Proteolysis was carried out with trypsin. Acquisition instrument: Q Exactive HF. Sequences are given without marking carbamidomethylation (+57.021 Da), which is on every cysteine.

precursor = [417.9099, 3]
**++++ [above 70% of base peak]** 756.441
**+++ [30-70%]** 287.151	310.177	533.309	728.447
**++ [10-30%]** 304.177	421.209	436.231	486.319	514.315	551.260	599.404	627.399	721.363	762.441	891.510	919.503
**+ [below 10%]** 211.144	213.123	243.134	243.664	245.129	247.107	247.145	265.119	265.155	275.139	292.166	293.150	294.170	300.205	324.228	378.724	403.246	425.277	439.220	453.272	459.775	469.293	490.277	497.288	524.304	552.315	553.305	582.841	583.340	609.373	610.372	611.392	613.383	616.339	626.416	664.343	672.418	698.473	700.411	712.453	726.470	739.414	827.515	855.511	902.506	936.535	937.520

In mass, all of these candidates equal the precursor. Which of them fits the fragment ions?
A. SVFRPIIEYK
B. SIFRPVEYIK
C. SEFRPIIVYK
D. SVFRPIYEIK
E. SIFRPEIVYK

Answer: A
For the b and y ions, the match counts are 10 for A, 3 for B, 3 for C, 8 for D and 3 for E.

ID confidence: 99%
Fragment annotation:
ion	m/z
y2	310.177
y8^2	533.309
internal FRPI	514.315
y3-18	421.209
y6	762.441
internal PIIE	453.272
y2-18	292.166
y3	439.220
b4	490.277
y7^2	459.775
b6	700.411
internal PII	324.228
a6	672.418
y9^2 iso1	583.340
internal VFR	403.246
y9^2	582.841
y2-17	293.150
y8-18^2	524.304
b9^2	553.305
internal PIIEY	616.339
b5^2	294.170